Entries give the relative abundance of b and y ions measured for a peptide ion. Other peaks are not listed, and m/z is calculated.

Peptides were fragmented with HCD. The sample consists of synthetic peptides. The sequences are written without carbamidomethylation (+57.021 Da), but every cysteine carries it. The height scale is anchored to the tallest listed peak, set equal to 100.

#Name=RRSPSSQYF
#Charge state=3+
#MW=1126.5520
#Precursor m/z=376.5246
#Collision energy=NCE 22
peak_mz & RA [%] & Ion \\
166.086 & 34 & y1 \\
292.667 & 1 & b5²⁺ \\
329.150 & 4 & y2 \\
336.183 & 4 & b6²⁺ \\
400.212 & 100 & b7²⁺ \\
481.744 & 89 & b8²⁺ \\
799.417 & 2 & b7 \\
//

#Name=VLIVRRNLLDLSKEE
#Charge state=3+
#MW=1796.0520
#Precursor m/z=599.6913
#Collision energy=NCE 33
peak_mz & RA [%] & Ion \\
148.060 & 22 & y1 \\
213.160 & 8 & b2 \\
277.103 & 6 & y2 \\
326.244 & 1 & b3 \\
369.261 & 2 & b6²⁺ \\
405.198 & 5 & y3 \\
426.282 & 3 & b7²⁺ \\
482.824 & 2 & b8²⁺ \\
492.230 & 2 & y4 \\
539.366 & 3 & b9²⁺ \\
581.413 & 1 & b5 \\
596.880 & 100 & b10²⁺ \\
605.314 & 4 & y5 \\
608.830 & 1 & y10²⁺ \\
653.422 & 19 & b11²⁺ \\
696.938 & 49 & b12²⁺ \\
720.341 & 2 & y6 \\
736.415 & 1 & y12²⁺ \\
737.514 & 1 & b6 \\
760.985 & 74 & b13²⁺ \\
792.957 & 1 & y13²⁺ \\
825.507 & 9 & b14²⁺ \\
833.425 & 1 & y7 \\
849.499 & 1 & y14²⁺ \\
//

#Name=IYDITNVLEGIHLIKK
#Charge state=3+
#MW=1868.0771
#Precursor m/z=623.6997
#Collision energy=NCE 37
peak_mz & RA [%] & Ion \\
147.113 & 16 & y1 \\
275.208 & 30 & y2 \\
277.155 & 25 & b2 \\
388.292 & 16 & y3 \\
392.182 & 48 & b3 \\
501.376 & 16 & y4 \\
525.837 & 9 & y9²⁺ \\
575.371 & 8 & y10²⁺ \\
632.393 & 10 & y11²⁺ \\
638.435 & 32 & y5 \\
682.917 & 26 & y12²⁺ \\
739.459 & 9 & y13²⁺ \\
796.972 & 12 & y14²⁺ \\
808.540 & 49 & y7 \\
878.504 & 10 & y15²⁺ \\
937.583 & 71 & y8 \\
1050.667 & 100 & y9 \\
1149.735 & 31 & y10 \\
1263.778 & 27 & y11 \\
1364.826 & 25 & y12 \\
//

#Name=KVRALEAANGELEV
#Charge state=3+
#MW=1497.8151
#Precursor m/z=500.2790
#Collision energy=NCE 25
peak_mz & RA [%] & Ion \\
118.086 & 32 & y1 \\
247.129 & 7 & y2 \\
360.213 & 3 & y3 \\
477.280 & 4 & b9²⁺ \\
505.791 & 9 & b10²⁺ \\
570.312 & 100 & b11²⁺ \\
626.854 & 75 & b12²⁺ \\
691.375 & 83 & b13²⁺ \\
697.436 & 1 & b6 \\
839.510 & 3 & b8 \\
953.553 & 2 & b9 \\
1139.617 & 3 & b11 \\
//

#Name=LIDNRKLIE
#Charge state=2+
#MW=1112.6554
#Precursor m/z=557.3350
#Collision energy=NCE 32
peak_mz & RA [%] & Ion \\
148.060 & 26 & y1 \\
227.175 & 24 & b2 \\
261.145 & 29 & y2 \\
342.202 & 4 & b3 \\
370.724 & 10 & b6²⁺ \\
374.229 & 1 & y3 \\
386.737 & 18 & y6²⁺ \\
427.266 & 47 & b7²⁺ \\
444.251 & 16 & y7²⁺ \\
483.808 & 35 & b8²⁺ \\
500.793 & 31 & y8²⁺ \\
502.324 & 3 & y4 \\
612.346 & 4 & b5 \\
658.425 & 3 & y5 \\
740.441 & 66 & b6 \\
772.468 & 25 & y6 \\
853.525 & 36 & b7 \\
887.495 & 100 & y7 \\
966.609 & 6 & b8 \\
1000.579 & 17 & y8 \\
//